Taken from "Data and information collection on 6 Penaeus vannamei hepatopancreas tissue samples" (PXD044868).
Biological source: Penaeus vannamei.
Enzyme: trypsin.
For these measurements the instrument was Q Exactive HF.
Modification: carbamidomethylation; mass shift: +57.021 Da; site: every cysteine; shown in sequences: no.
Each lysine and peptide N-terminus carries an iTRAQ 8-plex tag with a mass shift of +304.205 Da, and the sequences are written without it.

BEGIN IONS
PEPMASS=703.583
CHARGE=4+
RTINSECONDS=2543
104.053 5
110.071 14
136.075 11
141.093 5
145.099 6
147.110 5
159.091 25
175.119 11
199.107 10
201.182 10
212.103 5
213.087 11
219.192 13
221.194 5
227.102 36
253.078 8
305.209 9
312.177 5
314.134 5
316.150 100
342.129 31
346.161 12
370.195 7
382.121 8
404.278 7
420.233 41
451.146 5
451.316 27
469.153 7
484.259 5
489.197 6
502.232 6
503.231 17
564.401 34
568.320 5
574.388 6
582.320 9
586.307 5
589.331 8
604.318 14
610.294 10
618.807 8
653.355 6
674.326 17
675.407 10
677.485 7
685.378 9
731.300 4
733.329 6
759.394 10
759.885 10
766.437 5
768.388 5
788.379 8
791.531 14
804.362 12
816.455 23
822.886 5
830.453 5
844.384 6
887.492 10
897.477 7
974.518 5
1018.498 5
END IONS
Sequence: VGIHDYDDQLDSMTLAEYEHR
Estimated confidence: near certain
Intensity explained: 16% | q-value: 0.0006 | From protein: DUF885 domain-containing protein (C7M84_004121, A0A3R7MBE1) | Protein's organism: Penaeus vannamei | Precursor neutral mass: 2810.303 Da | Termini: one end was not made by the enzyme
Annotated peaks: 104.053: imm. M, 110.071: imm. H, 136.075: imm. Y, 175.119: y1, 312.177: y2, 404.278: b1, 574.388: b3, 610.294: b8(2+), 674.326: b9(2+), 733.329: y5, 788.379: b11(2+), 804.362: y6, 822.886: b12-H2O(2+), 1018.498: y8